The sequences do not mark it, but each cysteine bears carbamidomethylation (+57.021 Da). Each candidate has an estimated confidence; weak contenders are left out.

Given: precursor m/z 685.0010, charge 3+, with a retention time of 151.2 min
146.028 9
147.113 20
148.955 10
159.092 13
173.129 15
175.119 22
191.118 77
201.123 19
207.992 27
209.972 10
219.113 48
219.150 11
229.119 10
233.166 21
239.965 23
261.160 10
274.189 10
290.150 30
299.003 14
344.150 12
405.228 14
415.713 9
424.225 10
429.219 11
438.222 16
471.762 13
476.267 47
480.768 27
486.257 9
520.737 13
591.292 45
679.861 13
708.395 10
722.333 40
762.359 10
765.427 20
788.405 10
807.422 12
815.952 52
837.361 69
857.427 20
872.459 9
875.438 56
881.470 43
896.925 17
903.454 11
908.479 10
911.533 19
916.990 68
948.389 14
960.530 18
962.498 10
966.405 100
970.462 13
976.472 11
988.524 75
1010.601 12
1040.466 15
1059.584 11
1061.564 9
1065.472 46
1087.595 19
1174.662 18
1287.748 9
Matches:
1) IFQRDQSLVEDMDAMVR: 0.99
Mods: none | Calculated mass: 2051.9768 Da | Precursor mass error: +2.1 ppm | Matched intensity: 50% | Cleavages seen: 13 of 16 | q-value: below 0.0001 | Source protein: Putative phospholipase B-like 2 (Plbd2, Q3TCN2) | Location: 466-482 | Organism: Mus musculus | Observed mass: 2051.981 Da
Fragment ions: 175.119 -> y1 +R, 274.189 -> y2 +V, 405.228 -> y3 +M, 476.267 -> y4 +A, 591.292 -> y5 +D, 722.333 -> y6 +M, 837.361 -> y7 +D, 966.405 -> y8 +E, 1065.472 -> y9 +V, 896.925 -> y15++, 970.462 -> y16++ +F, 261.160 -> b2 +IF, 788.405 -> b6, 875.438 -> b7 +S, 438.222 -> b7++, 988.524 -> b8 +L, 1087.595 -> b9 +V, 948.389 -> y8-H2O, 857.427 -> b7-H2O, 429.219 -> b7-H2O++, 486.257 -> b8-NH3++, 233.166 -> a2, 960.530 -> a8, 173.129 -> int(SL-CO), 201.123 -> int(SL), 229.119 -> int(VE)

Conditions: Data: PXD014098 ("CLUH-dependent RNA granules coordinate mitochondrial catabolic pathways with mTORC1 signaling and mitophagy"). Sample origin: Mus musculus. Proteins extracted in 4% SDS, acetone precipitated, reduced/alkylated, LysC/trypsin digested, SDB-RPS StageTip desalted; Easy nLC 1000 with 50 cm C18 column, 240 min gradient, Q Exactive Plus DDA top10 HCD; MaxQuant LFQ. Sample conditions: material: primary hepatocytes; genotype: liver-specific Cluh knockout. Digest: trypsin. The peptide ions were fragmented by HCD.